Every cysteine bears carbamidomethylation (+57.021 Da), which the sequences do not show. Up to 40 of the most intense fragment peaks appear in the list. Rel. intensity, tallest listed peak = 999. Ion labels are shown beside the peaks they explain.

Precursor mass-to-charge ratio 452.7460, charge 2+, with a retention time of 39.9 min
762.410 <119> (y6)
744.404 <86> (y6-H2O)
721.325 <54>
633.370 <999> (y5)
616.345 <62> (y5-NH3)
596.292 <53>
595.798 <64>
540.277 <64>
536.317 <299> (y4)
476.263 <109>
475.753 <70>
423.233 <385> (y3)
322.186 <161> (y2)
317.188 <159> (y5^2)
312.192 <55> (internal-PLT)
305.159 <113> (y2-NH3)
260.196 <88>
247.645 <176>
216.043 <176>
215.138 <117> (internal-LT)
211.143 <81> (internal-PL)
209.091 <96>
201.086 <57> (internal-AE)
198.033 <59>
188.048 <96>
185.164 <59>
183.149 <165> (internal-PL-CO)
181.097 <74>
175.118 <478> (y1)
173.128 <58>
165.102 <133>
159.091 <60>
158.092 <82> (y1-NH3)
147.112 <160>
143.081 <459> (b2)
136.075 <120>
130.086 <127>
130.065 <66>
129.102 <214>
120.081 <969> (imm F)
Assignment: AAEPLTFR
Confidence: 99%
Runners-up: none in contention
Modified residues: none | Molecular formula: C41H65N11O12 | Bond coverage: 6 of 7 | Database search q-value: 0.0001 | Observed mass: 903.477 Da | Order not fixed by the main ion series: none

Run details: Organism of origin: Mus musculus. The sample: material: male germ cells; fraction: fraction 2. The protein sample was treated with trypsin for digestion. Instrument: Q Exactive HF; fragmentation: HCD.